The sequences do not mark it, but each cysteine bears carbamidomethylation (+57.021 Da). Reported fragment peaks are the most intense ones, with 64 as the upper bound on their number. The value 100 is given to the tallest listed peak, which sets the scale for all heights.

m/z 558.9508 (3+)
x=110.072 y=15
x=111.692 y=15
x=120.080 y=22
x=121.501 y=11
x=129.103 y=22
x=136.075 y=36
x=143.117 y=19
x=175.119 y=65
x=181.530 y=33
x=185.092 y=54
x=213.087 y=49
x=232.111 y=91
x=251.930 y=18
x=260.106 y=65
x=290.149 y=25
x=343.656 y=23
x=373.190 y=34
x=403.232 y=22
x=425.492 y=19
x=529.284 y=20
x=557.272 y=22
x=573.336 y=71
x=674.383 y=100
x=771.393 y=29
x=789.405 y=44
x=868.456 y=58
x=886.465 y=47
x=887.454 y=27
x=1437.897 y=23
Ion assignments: 175.12 [y1], 290.15 [y2], 403.23 [y3], 573.34 [y5], 674.38 [y6], 789.41 [y7], 886.47 [y8], 260.11 [b2], 373.19 [b3], 771.39 [y7-H2O], 868.46 [y8-H2O], 557.27 [b5-H2O], 232.11 [a2], 185.09 [internal DP-CO], 213.09 [internal DP]
Assignment: CVLTTVDPDTGIIDR [0.99]
Theoretical neutral mass: 1673.8294 Da
Precursor error: +0.7 ppm
Cleavages seen: 9 of 14
Protein match: Mitochondrial amidoxime reducing component 2 (Mtarc2, Q922Q1)
Location: 274-288
Taxon: Mus musculus
Neutral mass: 1673.831 Da

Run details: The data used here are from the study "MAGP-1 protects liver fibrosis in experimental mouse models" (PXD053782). The sample was obtained from Mus musculus. Recorded for this sample: material: liver extracellular matrix scaffold; genotype: wild type (Mfap2+/+ littermate); treatment: carbon tetrachloride (CCl4) injection; time: 8 weeks of CCl4; extract: decellularized insoluble matrix, in-solution digest. The proteins had been digested by trypsin. MS instrument: LTQ Orbitrap Elite | fragmentation: HCD.